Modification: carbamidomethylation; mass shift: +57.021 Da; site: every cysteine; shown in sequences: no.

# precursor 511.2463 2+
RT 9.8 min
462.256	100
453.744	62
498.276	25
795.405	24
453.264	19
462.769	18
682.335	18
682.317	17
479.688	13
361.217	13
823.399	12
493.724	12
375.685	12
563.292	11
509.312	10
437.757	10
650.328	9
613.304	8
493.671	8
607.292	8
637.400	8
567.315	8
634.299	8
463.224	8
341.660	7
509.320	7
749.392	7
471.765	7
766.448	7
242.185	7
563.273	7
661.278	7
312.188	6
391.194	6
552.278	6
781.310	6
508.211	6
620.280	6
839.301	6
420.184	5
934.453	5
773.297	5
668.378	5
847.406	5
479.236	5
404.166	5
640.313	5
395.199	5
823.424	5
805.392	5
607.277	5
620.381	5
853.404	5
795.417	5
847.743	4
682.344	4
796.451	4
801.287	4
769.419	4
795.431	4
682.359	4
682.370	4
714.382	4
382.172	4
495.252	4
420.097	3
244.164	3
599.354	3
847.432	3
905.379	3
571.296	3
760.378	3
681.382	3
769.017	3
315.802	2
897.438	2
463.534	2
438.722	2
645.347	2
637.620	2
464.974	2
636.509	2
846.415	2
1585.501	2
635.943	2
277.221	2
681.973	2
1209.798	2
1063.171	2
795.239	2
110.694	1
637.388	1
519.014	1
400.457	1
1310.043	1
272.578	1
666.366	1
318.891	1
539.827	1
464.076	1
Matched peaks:
361.217	y3 +SVR
498.276	y4 +H
613.304	y5 +D
242.185	b2 +KL
341.660	y6-H3PO4^2
795.405	y7-H3PO4
563.292	b5-H3PO4
650.328	b6-H3PO4
749.392	b7-H3PO4
462.256	precursor-H3PO4^2
ID: KLS(ph)DHSVR
Confidence in the match: firm
Modifications: phosphorylation on S3
Precursor error: +2.6 ppm
Matched intensity: 29%
Species: Homo sapiens
Neutral mass: 1020.478 Da

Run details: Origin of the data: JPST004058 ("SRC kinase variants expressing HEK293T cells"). The biological material was derived from Homo sapiens. The sample: strain: HEK293T; material: cell lysate; extract: TiO2 phosphopeptide enrichment. Cleavage enzyme: trypsin.